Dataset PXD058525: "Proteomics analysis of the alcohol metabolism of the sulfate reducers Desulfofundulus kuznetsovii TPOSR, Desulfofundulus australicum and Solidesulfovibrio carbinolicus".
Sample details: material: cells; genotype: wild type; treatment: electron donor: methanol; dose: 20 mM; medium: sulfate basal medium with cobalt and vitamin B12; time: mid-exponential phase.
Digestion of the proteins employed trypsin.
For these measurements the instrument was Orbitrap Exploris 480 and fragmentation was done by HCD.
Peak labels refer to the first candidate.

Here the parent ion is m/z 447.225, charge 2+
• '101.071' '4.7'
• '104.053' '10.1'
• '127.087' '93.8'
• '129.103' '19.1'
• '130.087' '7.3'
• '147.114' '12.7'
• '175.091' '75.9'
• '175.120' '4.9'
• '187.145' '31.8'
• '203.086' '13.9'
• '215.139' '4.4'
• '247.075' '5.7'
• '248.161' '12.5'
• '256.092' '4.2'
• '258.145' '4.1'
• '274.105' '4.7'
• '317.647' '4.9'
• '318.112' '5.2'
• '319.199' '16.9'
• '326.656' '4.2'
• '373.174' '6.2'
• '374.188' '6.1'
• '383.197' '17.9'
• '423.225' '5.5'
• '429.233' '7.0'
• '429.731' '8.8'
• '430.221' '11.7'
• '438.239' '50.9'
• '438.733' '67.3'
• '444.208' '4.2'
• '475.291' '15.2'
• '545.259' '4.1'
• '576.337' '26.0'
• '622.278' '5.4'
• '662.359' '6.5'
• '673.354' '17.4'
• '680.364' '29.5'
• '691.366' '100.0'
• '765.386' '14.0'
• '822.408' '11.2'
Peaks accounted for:
m/z 147.114: y1+ +K
m/z 248.161: y2+ +T
m/z 319.199: y3+ +A
m/z 475.291: y5+ +GV
m/z 576.337: y6+ +T
m/z 691.366: y7+ +D
m/z 822.408: y8+ +M
m/z 203.086: b2+ +AM
m/z 318.112: b3+ +D
m/z 129.103: y1-H2O+
m/z 130.087: y1-NH3+
m/z 673.354: y7-H2O+
m/z 175.091: a2+
m/z 247.075: internal-MD
m/z 256.092: internal-DTG-H2O
m/z 258.145: internal-TGV
m/z 274.105: internal-DTG
m/z 373.174: internal-DTGV
m/z 104.053: imm(M)
Candidate sequences: {"AMDTGVATK": "99%"}
Modified residues: none
Elemental formula: C36H64N10O14S
Share of listed intensity explained: 49%
Bonds covered: 7 of 8
Protein: Malate dehydrogenase (C3Y92_04735, A0A4P6HIF0)
Location: 398-406
Measured neutral mass: 892.435 Da
Peptide ends: one end was not made by the enzyme
Residues whose order the peaks leave open: G5-V6